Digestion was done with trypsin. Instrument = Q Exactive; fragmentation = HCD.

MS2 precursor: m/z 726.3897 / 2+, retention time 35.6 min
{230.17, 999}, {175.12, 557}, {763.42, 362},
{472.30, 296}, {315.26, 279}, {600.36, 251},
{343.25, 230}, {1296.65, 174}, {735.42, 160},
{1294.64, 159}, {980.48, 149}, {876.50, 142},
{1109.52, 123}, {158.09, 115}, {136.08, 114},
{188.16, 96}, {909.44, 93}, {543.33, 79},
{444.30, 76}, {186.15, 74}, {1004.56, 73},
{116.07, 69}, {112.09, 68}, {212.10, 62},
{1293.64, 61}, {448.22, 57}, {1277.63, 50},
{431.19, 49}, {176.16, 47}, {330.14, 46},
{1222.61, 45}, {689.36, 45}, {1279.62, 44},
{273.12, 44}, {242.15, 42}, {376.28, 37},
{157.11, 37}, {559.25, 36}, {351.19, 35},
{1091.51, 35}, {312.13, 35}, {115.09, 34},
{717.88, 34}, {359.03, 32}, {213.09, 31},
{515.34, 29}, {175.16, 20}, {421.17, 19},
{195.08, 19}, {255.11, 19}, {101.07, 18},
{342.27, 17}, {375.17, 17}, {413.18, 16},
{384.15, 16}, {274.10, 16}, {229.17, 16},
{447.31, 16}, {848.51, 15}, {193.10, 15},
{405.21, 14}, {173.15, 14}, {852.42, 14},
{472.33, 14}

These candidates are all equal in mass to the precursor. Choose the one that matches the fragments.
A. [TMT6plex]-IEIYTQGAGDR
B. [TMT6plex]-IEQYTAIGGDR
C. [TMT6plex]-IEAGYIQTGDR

C

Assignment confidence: 99%
Annotation:
175.12  y1
448.22  y4
689.36  y6
852.42  y7
909.44  y8
980.48  y9
1109.52  y10
343.25  b1
472.30  b2
543.33  b3
600.36  b4
763.42  b5
876.50  b6
1004.56  b7
157.11  y1-H2O
158.09  y1-NH3
273.12  y2-NH3
330.14  y3-NH3
431.19  y4-NH3
559.25  y5-NH3
1091.51  y10-H2O
315.26  a1
444.30  a2
515.34  a3
735.42  a5
848.51  a6
717.88  precursor-NH3 2+
242.15  int. IQ
274.10  int. TGD
405.21  int. YIQ
421.17  int. EAGY
101.07  imm Q
112.09  imm R-NH3
136.08  imm Y
230.17  whole tag